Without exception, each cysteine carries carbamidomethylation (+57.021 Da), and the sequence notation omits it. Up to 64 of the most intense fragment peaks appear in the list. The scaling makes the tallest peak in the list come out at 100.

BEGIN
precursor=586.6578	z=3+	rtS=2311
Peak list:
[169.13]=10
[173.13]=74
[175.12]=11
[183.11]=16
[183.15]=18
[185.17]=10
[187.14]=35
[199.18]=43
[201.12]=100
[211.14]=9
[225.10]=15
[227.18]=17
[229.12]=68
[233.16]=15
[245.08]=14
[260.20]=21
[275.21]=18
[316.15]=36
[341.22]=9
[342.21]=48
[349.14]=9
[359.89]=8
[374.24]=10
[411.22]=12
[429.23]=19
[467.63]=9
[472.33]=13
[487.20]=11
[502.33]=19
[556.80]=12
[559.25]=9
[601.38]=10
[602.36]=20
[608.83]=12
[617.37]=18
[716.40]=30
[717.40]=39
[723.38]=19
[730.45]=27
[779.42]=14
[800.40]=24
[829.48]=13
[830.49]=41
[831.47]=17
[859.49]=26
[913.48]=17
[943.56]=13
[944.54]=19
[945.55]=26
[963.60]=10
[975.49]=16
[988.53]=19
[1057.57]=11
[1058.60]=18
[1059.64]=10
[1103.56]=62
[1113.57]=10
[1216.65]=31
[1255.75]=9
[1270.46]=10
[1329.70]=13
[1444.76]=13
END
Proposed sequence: LSIDLLDEELDNLKK
Assignment confidence: 99%
Close rivals: none found
Modifications: none | Chemical formula: C77H132N18O28 | Explained intensity: 42% | Stretches of unproven order: L1-S2, N12-L13
Peak identities: 275.21: y2, 502.33: y4, 617.37: y5, 730.45: y6, 859.49: y7, 988.53: y8, 1103.56: y9, 1216.65: y10, 608.83: y10^2, 1444.76: y12, 779.42: y13^2, 201.12: b2, 429.23: b4, 183.11: b2-18, 411.22: b4-18, 173.13: a2, 316.15: internal SID, 342.21: internal IDL

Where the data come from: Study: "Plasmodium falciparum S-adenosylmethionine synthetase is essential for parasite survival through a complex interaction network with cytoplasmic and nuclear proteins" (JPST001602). Sample conditions: organism: Plasmodium falciparum; strain: NF54; extract: streptavidin pull-down of biotinylated proteins; method: nanoLC-MS/MS Orbitrap Exploris 480 DDA positive mode. Proteolysis was carried out with trypsin. Frag. method: HCD.